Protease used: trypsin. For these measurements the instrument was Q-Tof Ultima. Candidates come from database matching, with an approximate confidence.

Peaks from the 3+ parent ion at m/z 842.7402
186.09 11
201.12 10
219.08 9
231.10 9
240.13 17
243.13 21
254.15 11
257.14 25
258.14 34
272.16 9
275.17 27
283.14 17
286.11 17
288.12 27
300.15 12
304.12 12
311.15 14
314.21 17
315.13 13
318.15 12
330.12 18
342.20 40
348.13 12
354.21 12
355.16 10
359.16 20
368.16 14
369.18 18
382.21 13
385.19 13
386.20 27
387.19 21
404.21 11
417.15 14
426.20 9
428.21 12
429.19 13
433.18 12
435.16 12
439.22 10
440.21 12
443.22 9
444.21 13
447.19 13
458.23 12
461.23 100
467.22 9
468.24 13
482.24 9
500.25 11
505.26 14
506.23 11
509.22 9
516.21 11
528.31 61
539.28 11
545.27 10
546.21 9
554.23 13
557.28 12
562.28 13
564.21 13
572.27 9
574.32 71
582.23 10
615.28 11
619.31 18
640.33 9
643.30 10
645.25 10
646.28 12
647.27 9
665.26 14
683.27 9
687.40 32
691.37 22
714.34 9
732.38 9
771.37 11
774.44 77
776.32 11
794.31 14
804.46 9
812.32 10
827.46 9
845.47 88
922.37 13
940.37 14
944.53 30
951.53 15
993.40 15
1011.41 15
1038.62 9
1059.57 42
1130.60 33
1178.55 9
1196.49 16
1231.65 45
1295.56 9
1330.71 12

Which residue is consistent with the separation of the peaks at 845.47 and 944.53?
Here the gap is 99.06, a match for valine (V) with its residue mass of 99.07.

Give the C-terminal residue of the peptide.
It is lysine (K).

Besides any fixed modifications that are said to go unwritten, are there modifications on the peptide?
The answer is no.

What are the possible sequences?
MSESFTEQAGQVTADVASLLGEQK
Confidence: almost certain, 99%

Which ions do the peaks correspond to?
275.17: y2
404.21: y3
461.23: y4
574.32: y5
687.40: y6
774.44: y7
845.47: y8
944.53: y9
1059.57: y10
1130.60: y11
1231.65: y12
1330.71: y13
219.08: b2
348.13: b3
435.16: b4
582.23: b5
683.27: b6
812.32: b7
940.37: b8
1011.41: b9
1196.49: b11
1295.56: b12
386.20: y3-H2O
387.19: y3-NH3
443.22: y4-H2O
444.21: y4-NH3
557.28: y5-NH3
827.46: y8-H2O
330.12: b3-H2O
417.15: b4-H2O
564.21: b5-H2O
665.26: b6-H2O
794.31: b7-H2O
922.37: b8-H2O
993.40: b9-H2O
201.12: int. VT
254.15: int. VTA-H2O
272.16: int. VTA
288.12: int. TAD
314.21: int. SLL
315.13: int. GEQ
428.21: int. LGEQ
506.23: int. FTEQ

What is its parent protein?
Dihydropteridine reductase (QDPR, A0A671W1N9), residues 68 to 91.